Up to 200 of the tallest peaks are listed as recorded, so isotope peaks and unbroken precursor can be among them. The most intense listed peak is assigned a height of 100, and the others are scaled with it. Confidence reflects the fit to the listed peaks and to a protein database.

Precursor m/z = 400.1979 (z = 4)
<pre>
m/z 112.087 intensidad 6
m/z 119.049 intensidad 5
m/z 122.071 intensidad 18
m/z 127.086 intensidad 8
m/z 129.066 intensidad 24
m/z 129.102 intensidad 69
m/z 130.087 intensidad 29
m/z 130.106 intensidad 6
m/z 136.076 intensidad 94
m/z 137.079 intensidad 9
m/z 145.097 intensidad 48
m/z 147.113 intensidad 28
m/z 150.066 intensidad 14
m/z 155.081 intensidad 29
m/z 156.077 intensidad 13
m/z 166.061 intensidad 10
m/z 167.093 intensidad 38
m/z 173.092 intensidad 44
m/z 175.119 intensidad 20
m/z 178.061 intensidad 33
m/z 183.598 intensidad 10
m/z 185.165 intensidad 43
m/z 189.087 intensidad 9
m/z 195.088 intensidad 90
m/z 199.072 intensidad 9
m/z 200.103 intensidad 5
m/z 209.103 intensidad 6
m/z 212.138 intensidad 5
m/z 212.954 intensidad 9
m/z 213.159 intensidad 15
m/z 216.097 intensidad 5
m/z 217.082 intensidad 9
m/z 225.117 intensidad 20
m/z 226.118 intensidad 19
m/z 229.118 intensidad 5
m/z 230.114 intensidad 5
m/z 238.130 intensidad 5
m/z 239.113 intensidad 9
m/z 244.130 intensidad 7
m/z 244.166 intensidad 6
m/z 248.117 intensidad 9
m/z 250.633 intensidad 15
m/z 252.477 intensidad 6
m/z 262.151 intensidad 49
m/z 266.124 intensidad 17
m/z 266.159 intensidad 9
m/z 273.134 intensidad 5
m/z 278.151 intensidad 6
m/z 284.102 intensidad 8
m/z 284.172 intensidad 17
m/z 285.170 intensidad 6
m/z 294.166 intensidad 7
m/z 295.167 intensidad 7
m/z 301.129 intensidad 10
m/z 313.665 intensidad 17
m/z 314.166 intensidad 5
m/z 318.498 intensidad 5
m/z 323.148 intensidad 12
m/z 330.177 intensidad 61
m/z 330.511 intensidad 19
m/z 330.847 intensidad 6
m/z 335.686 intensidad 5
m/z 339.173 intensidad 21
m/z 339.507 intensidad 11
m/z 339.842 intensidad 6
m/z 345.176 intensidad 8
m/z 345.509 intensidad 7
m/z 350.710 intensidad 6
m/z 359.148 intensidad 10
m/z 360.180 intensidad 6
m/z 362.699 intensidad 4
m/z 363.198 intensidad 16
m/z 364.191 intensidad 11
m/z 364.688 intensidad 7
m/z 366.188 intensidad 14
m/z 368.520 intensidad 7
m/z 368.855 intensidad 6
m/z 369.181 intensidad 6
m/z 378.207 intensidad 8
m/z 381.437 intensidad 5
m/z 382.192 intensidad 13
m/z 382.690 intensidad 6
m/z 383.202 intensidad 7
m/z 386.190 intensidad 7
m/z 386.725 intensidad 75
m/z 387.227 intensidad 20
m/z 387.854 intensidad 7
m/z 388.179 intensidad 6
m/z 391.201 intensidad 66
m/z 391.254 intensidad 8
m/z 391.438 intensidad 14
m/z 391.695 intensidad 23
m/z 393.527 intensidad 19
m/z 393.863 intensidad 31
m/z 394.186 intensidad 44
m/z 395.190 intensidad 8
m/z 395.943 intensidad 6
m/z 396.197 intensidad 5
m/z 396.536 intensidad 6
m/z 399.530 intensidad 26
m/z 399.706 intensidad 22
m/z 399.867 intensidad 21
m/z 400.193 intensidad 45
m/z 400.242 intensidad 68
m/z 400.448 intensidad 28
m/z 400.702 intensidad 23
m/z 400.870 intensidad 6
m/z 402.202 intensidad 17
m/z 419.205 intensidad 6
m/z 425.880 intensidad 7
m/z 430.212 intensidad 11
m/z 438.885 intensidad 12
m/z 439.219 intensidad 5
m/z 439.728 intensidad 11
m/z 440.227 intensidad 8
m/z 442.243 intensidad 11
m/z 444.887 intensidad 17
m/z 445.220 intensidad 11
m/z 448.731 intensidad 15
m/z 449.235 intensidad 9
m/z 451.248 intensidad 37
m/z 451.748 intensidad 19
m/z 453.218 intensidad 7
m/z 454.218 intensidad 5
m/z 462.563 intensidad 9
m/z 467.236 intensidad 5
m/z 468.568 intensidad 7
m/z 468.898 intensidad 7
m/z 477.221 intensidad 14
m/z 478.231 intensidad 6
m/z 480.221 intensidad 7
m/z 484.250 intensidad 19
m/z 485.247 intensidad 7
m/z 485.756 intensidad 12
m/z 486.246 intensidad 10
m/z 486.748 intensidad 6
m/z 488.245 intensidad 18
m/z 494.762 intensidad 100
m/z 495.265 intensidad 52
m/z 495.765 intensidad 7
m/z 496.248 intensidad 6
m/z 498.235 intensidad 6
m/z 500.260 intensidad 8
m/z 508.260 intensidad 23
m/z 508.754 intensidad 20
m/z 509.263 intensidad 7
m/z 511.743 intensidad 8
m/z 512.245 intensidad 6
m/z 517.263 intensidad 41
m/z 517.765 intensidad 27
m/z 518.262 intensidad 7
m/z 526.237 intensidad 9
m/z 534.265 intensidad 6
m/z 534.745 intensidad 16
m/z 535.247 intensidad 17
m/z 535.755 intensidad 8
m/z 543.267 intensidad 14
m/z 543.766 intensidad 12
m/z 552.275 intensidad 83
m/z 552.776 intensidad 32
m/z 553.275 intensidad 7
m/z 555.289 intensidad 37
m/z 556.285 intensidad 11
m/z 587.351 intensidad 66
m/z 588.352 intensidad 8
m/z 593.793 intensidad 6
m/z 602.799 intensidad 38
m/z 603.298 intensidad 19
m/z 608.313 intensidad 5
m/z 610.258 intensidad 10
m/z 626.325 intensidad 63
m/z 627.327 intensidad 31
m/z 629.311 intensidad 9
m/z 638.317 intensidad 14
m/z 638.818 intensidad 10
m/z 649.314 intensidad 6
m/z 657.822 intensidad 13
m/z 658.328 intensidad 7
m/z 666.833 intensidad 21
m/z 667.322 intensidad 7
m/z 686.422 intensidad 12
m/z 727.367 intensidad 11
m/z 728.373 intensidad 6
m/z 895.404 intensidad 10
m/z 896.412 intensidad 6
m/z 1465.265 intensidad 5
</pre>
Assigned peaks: 175.119 y1, 262.151 y2, 488.245 y4, 386.725 y6(2+), 451.248 y7(2+), 494.762 y8(2+), 330.177 y8(3+), 552.275 y9(2+), 368.520 y9(3+), 602.799 y10(2+), 402.202 y10(3+), 638.317 y11(2+), 425.880 y11(3+), 666.833 y12(2+), 444.887 y12(3+), 468.568 y13(3+), 195.088 b2, 266.124 b3, 323.148 b4, 394.186 b5, 248.117 b6(2+), 610.258 b7, 442.243 y7-18(2+), 485.756 y8-18(2+), 486.246 y8-17(2+), 543.267 y9-18(2+), 593.793 y10-18(2+), 629.311 y11-18(2+), 657.822 y12-18(2+), 477.221 b6-18, 239.113 b6-18(2+), 167.093 a2, 238.130 a3, 366.188 a5, 395.943 prec-17(4+), 129.066 internal AG, 145.097 internal AT-28, 155.081 internal AT-18, 173.092 internal AT, 189.087 internal TD-28, 199.072 internal TD-18, 200.103 internal AGA, 209.103 internal HA, 217.082 internal TD, 230.114 internal GAT, 345.176 internal SEK, 383.202 internal RPE, 112.087 imm R-17, 330.511 y8(3+)+i, 330.847 y8(3+)+2i, 368.855 y9(3+)+i, 387.227 y6(2+)+i, 395.190 b5+i, 396.197 prec-17(4+)+i, 445.220 y12(3+)+i, 451.748 y7(2+)+i, 468.898 y13(3+)+i, 486.748 y8-17(2+)+i, 495.265 y8(2+)+i, 495.765 y8(2+)+2i, 543.766 y9-18(2+)+i, 552.776 y9(2+)+i, 553.275 y9(2+)+2i, 603.298 y10(2+)+i, 638.818 y11(2+)+i, 658.328 y12-18(2+)+i
Assignment: GHAGATDSEKRPESR (99%)
Formula: C63H104N24O25
Matched intensity: 43%
Bond coverage: 11 of 14
Species: Bos taurus
Order taken from the database: G1-H2, K10-R11, P12-E13

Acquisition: The specimen is from Bos taurus. The protease here was trypsin. Instrument: Q Exactive HF.